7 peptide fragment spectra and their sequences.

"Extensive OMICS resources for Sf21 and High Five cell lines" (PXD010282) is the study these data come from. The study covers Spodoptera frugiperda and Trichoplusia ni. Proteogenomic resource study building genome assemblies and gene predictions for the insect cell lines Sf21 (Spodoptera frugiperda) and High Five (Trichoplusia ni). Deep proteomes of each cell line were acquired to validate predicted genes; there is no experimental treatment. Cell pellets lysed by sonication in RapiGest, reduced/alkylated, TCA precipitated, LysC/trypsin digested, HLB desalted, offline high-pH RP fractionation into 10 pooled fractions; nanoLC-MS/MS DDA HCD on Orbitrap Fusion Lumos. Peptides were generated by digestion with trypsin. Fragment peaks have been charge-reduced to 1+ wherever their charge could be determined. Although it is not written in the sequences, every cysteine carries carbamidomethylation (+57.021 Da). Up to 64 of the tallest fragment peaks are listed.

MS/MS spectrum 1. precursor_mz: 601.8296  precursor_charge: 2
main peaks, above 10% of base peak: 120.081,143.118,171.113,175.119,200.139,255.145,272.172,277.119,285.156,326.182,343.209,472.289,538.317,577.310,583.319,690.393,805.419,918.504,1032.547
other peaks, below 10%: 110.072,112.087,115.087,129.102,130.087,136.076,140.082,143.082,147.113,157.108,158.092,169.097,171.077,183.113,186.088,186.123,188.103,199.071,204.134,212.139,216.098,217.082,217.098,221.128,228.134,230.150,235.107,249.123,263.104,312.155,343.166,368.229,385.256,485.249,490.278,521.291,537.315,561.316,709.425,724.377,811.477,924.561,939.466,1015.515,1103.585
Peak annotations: immonium R-NH3 112.087, immonium F 120.081, a2 143.118, y1-H2O 157.108, y1-NH3 158.092, b2 171.113, y1 175.119, b3 285.156, y3-NH3 326.182, y3 343.209, y4 490.278, y5 577.310, y6 690.393, y7 805.419, y8 918.504, y9-NH3 1015.515, y9 1032.547, y10 1103.585
Match: VANLDLSFPAR [very high]
Mods: none
Precursor mass error: -0.7 ppm
Intensity explained: 41%

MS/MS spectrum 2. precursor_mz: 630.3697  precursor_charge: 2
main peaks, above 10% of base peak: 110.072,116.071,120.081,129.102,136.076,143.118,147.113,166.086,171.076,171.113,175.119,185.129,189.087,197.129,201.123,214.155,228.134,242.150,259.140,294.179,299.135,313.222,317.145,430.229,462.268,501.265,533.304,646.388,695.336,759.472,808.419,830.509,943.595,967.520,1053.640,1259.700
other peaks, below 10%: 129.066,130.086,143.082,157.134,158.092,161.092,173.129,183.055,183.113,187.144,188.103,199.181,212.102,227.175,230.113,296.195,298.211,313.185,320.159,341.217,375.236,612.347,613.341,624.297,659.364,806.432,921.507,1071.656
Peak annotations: internal-LA-CO 157.134, y1-NH3 158.092, a2 161.092, b2-H2O 171.076, internal-VT-CO 173.129, y1 175.119, internal-VT-H2O 183.113, internal-LA 185.129, b2 189.087, internal-IL-CO 199.181, internal-VT 201.123, internal-TQ-H2O 212.102, internal-QL-CO 214.155, internal-IL 227.175, internal-TQ 230.113, internal-QL 242.150, y2-NH3 259.140, internal-LAI 298.211, b3-H2O 299.135, internal-QLA 313.185, b3 317.145, y3 375.236, b4 430.229, y4 462.268, b5 501.265, y5 533.304, y6 646.388, y7 759.472, y8 830.509, y9 943.595, y10-H2O 1053.640, y10 1071.656
Match: STQLAILASVTR [very high]
Mods: none
Precursor mass error: +0.3 ppm
Intensity explained: 61%

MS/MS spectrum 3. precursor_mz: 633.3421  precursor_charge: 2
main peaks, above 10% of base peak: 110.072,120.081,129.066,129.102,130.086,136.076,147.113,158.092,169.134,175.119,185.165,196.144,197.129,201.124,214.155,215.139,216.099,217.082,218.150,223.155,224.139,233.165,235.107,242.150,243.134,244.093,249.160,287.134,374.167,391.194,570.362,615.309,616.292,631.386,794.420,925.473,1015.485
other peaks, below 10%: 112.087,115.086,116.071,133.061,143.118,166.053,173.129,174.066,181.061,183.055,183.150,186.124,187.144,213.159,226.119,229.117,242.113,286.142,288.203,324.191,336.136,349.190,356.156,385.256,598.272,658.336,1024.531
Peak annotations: immonium F 120.081, y1-H2O 129.102, y1-NH3 130.086, y1 147.113, y2-NH3 201.124, a2 214.155, y2 218.150, b2-H2O 224.139, b2 242.150, b3-NH3 324.191, internal-MGF 336.136, y3 349.190, b6-H2O 658.336, y7 794.420, y9 1024.531
Match: QIVMGFLQMAK [very high]
Mods: none
Precursor mass error: +1.9 ppm
Intensity explained: 30%

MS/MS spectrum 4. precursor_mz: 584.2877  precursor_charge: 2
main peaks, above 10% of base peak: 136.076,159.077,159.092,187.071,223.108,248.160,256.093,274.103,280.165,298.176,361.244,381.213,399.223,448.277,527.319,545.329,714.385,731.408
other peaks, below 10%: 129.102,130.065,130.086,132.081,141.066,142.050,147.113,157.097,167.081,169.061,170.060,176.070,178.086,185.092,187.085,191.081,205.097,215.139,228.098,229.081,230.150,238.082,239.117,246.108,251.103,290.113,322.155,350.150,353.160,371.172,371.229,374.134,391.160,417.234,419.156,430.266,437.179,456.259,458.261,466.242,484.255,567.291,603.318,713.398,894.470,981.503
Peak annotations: y1-H2O 129.102, y1-NH3 130.086, immonium Y 136.076, y1 147.113, internal-PS-CO 157.097, a2 159.077, immonium W 159.092, internal-PS-H2O 167.081, b2-H2O 169.061, internal-PS 185.092, b2 187.071, internal-LT 215.139, internal-SY-CO 223.108, y2-H2O 230.150, a3 246.108, y2 248.160, internal-SY 251.103, b3-H2O 256.093, b3 274.103, internal-PSL-H2O 280.165, internal-PSL 298.176, internal-YW-CO 322.155, internal-YW 350.150, internal-WPS-H2O 353.160, y3 361.244, internal-WPS 371.172, internal-PSLT 399.223, b4-H2O 419.156, y4-H2O 430.266, internal-SYW 437.179, y4 448.277, internal-WPSL 484.255, y5-H2O 527.319, y5 545.329, y6-H2O 713.398, y6-NH3 714.385, y6 731.408, y7 894.470, y8 981.503
Match: DASYWPSLTK [very high]
Mods: none
Precursor mass error: +0.0 ppm
Intensity explained: 89%
Protein: SFRICE_021755 (LOC118269919, A0A2H1WE07)

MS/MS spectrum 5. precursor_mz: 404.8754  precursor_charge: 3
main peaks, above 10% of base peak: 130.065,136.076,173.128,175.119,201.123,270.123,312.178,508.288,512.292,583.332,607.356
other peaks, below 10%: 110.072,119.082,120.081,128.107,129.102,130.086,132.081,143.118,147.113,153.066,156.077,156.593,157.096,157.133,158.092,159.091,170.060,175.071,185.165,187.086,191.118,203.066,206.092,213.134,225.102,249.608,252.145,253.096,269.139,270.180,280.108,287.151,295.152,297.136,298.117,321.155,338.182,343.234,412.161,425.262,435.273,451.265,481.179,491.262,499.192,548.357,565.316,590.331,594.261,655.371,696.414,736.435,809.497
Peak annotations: immonium H 110.072, y2++ 156.593, y1-NH3 158.092, immonium W 159.091, y1 175.119, y3++ 213.134, a2 287.151, y2-NH3 295.152, b2-H2O 297.136, b2-NH3 298.117, y2 312.178, internal-SLH 338.182, b3-H2O 412.161, y3 425.262, b4-H2O 499.192, y4 512.292, y5-H2O 565.316, y5 583.332, y6 696.414
Match: QWDSIASLHR [very high]
Mods: none
Precursor mass error: -0.3 ppm
Intensity explained: 28%

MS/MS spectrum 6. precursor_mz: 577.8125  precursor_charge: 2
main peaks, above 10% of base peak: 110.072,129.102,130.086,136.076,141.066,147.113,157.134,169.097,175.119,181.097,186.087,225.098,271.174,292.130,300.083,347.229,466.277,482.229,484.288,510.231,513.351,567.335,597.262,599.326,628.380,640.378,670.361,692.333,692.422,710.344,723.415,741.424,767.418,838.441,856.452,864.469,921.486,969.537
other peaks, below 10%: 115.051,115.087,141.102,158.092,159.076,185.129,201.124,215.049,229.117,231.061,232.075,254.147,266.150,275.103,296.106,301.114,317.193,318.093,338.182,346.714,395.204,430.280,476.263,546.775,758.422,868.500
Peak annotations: immonium H 110.072, b2 115.051, y1-H2O 129.102, y1-NH3 130.086, y1 147.113, a3 158.092, b3 186.087, internal-HSI 338.182, y3 347.229, internal-TGVH 395.204, y4-H2O 466.277, y9-H2O++ 476.263, y4 484.288, y6 640.378, y7-H2O 723.415, y7 741.424, y8-H2O 838.441, y8 856.452, y9 969.537
Match: GGAIDTGVHSIK [very high]
Mods: none
Precursor mass error: +1.1 ppm
Intensity explained: 37%

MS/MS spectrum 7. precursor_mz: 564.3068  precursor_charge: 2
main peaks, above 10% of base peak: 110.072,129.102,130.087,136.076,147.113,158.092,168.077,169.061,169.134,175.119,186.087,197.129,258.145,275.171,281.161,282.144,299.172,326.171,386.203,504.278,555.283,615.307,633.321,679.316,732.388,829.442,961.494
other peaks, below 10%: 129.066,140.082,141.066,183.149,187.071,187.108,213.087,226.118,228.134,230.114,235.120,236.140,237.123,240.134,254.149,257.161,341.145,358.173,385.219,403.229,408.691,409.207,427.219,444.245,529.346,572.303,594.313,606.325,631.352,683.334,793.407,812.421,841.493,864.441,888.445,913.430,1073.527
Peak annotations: y1-H2O 129.102, y1-NH3 130.087, y1 147.113, a2 158.092, b2-H2O 168.077, b2-NH3 169.061, internal-PV-CO 169.134, b2 186.087, internal-PV 197.129, internal-TQ 230.114, y2-H2O 257.161, y2-NH3 258.145, y2 275.171, b3-H2O 281.161, b3-NH3 282.144, b3 299.172, internal-PVE 326.171, internal-TQQ 358.173, y3-H2O 385.219, y3-NH3 386.203, y3 403.229, internal-PVET 427.219, y4 504.278, b6-H2O 606.325, y5-H2O 615.307, y5 633.321, internal-PVETQQ 683.334, y6 732.388, y7-NH3 812.421, y7 829.442
Match: QGLPVETQQK [very high]
Mods: none
Precursor mass error: +0.7 ppm
Intensity explained: 71%